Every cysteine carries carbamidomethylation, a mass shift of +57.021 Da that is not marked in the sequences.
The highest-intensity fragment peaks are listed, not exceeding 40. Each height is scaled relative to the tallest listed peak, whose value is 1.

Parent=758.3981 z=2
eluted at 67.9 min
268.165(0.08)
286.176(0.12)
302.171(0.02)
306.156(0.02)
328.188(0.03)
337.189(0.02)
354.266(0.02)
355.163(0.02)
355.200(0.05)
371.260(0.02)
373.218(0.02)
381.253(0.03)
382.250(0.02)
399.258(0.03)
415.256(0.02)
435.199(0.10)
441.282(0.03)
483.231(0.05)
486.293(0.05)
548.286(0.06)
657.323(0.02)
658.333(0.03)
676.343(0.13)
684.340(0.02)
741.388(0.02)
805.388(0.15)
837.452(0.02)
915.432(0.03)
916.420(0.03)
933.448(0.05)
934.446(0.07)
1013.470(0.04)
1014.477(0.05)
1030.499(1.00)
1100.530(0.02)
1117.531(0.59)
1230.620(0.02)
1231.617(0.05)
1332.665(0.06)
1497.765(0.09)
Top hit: ALTLSPQEQLEMR
Estimated confidence: 99%
Modified residues: none | Explained intensity: 82% | Bonds covered: 9 of 12 | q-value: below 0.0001 | Source protein: GDP-Man:Man(3)GlcNAc(2)-PP-Dol alpha-1,2-mannosyltransferase (alg11, O74878) | Observed mass: 1514.782 Da | Stretches of unproven order: A1-T3, M12-R13
Peak identities: 268.165 is b3-H2O | 286.176 is b3 | 302.171 is int TLS | 306.156 is y2 | 355.163 is int PQE | 381.253 is b4-H2O | 399.258 is b4 | 415.256 is int LTLS | 435.199 is y3 | 486.293 is b5 | 548.286 is y4 | 657.323 is y11-H2O^2 | 658.333 is y5-H2O | 676.343 is y5 | 805.388 is y6 | 915.432 is y7-H2O | 916.420 is y7-NH3 | 933.448 is y7 | 1013.470 is y8-NH3 | 1014.477 is y8-NH3 M+1 | 1030.499 is y8 | 1117.531 is y9 | 1230.620 is y10

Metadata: Sampled organism(s): Schizosaccharomyces pombe 927. The sample: material: mitochondria; extract: anti-cMyc immunoprecipitate. Protein digestion was performed with trypsin. Acquisition instrument: timsTOF Pro.